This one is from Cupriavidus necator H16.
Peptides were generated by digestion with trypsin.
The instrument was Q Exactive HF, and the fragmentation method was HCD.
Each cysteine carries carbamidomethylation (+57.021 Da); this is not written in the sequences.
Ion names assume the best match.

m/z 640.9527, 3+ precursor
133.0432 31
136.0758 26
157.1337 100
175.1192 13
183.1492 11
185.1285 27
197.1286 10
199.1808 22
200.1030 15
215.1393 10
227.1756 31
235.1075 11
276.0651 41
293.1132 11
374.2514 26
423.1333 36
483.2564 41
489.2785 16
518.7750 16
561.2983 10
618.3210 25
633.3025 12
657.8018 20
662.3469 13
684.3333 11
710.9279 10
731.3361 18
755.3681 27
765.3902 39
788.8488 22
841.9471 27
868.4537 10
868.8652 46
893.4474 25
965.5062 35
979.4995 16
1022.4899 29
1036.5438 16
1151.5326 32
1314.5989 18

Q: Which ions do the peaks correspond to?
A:
- C(cam) immonium, 133.04
- Y immonium, 136.08
- a2, 157.13
- b2, 185.13
- int. CD, 276.07
- int. YE, 293.11
- y3, 374.25
- int. CDF, 423.13
- y4, 489.28
- y5, 618.32
- y10++, 657.80
- y11++, 731.34
- y6, 765.39
- y12++, 788.85
- y13++, 868.87
- y7, 893.45
- y8, 1022.49
- y9, 1151.53
- y10, 1314.60

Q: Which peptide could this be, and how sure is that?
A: ALCDFYEEQFEDARK
Match confidence: 99%

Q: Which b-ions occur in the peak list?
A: b2.

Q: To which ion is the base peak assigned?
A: The annotation at m/z 157.1337 is a2, which stands for the first 2 residues (AL), charge 1+, minus CO.

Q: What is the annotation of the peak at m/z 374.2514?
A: The signal at m/z 374.2514 is annotated y3: the last 3 residues (ARK), charge 1+.

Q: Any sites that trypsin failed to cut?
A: 1: after R14.